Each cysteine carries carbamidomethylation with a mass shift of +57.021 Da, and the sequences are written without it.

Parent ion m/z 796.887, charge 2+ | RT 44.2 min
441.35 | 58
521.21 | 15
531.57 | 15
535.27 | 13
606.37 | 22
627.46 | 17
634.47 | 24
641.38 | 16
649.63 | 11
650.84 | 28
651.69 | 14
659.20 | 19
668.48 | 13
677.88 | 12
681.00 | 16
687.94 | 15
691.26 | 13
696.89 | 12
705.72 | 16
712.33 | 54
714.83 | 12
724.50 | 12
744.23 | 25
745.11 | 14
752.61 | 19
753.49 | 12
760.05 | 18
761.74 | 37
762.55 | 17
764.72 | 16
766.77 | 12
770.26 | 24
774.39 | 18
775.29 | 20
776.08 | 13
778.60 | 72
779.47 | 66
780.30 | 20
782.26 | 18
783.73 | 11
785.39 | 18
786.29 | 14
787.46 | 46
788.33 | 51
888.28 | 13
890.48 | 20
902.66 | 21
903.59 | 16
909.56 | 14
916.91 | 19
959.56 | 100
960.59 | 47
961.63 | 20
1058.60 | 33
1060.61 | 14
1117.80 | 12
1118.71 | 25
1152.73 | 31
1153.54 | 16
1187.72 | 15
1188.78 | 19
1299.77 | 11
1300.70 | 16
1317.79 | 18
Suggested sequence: YIEEVGSM[Oxidation]NIFFK (prob. 0.99)
Mods: oxidation on M8; Calculated monoisotopic mass: 1591.7592 Da; Share of listed intensity explained: 37%; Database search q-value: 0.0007; Protein's organism: Bacillus subtilis; Observed mass: 1591.759 Da; Residues the ladder does not order: Y1-I2, N9-I10, F12-K13
Peak identities:
mz,ion
441.35,y3
535.27,b4
606.37,a5
634.47,b5
659.20,y11²⁺
668.48,y5
778.60,b7
788.33,p-H2O²⁺
902.66,y7
959.56,y8
960.59,y8 M+1
1058.60,y9
1152.73,b10
1153.54,b10 M+1
1187.72,y10
1299.77,b11

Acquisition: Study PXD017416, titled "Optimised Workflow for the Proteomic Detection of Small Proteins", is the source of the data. Organism of origin: Bacillus subtilis subsp. subtilis str. 168. The sample: strain: 168 trp+; material: cells (intracellular proteins); extract: Lys-C digest; method: LTQ Orbitrap Elite, CID. Fragmented using CID. MS2 resolution: low (0.5 m/z tolerance).